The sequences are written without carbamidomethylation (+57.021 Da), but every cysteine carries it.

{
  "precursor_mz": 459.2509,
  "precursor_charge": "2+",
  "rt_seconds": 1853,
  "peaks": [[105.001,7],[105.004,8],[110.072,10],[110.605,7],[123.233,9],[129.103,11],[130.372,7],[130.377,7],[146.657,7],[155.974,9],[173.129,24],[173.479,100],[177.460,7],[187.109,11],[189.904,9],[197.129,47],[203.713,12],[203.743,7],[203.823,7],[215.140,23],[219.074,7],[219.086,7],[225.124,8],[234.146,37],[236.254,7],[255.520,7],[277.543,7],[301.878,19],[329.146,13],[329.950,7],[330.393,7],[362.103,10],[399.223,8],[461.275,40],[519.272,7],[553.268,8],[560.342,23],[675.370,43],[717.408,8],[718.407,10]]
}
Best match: ELDVNLSK [0.98]
Intensity explained: 34% | Bonds covered: 4 of 7 | Protein's organism: Nitratidesulfovibrio vulgaris | Order not fixed by the main ion series: E1-L2, N5-L6, S7-K8
Peak assignments:
ion	m/z
y1-H2O	129.103
a2	215.140
b2-H2O	225.124
y2	234.146
int(DVN)	329.146
y4	461.275
b5-H2O	553.268
y5	560.342
y6	675.370

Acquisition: The sample comes from Nitratidesulfovibrio vulgaris str. Hildenborough. The study examines how the sulfonamide antibiotic sulfamethoxazole (SMX) affects the physiology and proteome of the sulfate-reducing bacterium Nitratidesulfovibrio vulgaris Hildenborough, which transforms SMX anaerobically. Triplicate cultures grown on hydrogen plus acetate with sulfate, with or without 100 µM SMX, and SMX cultures grown with lactate and sulfate were harvested in stationary phase for label-free shotgun proteomics. Sample details: strain: Hildenborough DSM 644; material: whole cell pellet; treatment: no sulfamethoxazole; dose: 0 µM; medium: hydrogen, acetate, sulfate; time: day 31, late stationary phase; extract: tryptic digest of crude extract. Enzyme used for proteolysis: trypsin. How were the spectra acquired? On Orbitrap Fusion, using HCD.